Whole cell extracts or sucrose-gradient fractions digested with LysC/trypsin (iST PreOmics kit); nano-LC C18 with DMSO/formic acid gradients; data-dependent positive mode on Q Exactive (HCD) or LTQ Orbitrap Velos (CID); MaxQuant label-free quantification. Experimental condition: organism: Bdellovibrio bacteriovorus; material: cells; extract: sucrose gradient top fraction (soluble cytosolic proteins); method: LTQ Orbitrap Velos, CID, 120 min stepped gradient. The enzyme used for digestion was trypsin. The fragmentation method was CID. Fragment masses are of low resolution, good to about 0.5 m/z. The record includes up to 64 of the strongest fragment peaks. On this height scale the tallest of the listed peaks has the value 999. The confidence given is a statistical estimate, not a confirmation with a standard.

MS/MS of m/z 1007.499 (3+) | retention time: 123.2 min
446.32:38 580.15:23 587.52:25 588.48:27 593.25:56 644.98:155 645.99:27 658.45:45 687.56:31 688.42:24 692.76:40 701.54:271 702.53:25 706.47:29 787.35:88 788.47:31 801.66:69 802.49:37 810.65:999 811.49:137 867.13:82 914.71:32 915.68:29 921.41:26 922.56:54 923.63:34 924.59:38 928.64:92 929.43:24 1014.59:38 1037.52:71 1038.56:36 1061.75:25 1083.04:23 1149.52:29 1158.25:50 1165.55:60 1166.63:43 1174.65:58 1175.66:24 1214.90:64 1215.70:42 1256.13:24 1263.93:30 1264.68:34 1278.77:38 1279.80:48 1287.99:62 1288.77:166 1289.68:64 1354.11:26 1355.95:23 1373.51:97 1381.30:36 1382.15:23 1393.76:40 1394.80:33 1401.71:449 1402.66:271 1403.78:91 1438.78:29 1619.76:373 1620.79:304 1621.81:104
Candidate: ASRPFVEINC(+57.02)GGIPEDLQDSEIFGIEK, 0.99
Cleavages seen: 15 of 26
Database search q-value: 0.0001
Source protein: Fis family transcriptional regulator (B9G79_04180, A0A1Z3N5Q4)
Residues: 192-218
Stretches of unproven order: A1-V6, I8-N9, P14-E15, S20-E21, G24-I25, E26-K27
Assignments:
y4	446.32
y5	593.25
b12^2	644.98
b6	658.45
b13^2	701.54
y6	706.47
b7	787.35
b7 13C	788.47
y14^2	810.65
y15^2	867.13
y8	922.56
y8 13C	923.63
b17^2	928.64
b9	1014.59
y9	1037.52
y9 13C	1038.56
b21^2	1158.25
y10	1165.55
y10 13C	1166.63
b10	1174.65
b10 13C	1175.66
y11	1278.77
b25^2	1373.51
y12	1393.76
y12 13C	1394.80
b13	1401.71
b13 13C	1402.66
y14	1619.76
y14 13C	1620.79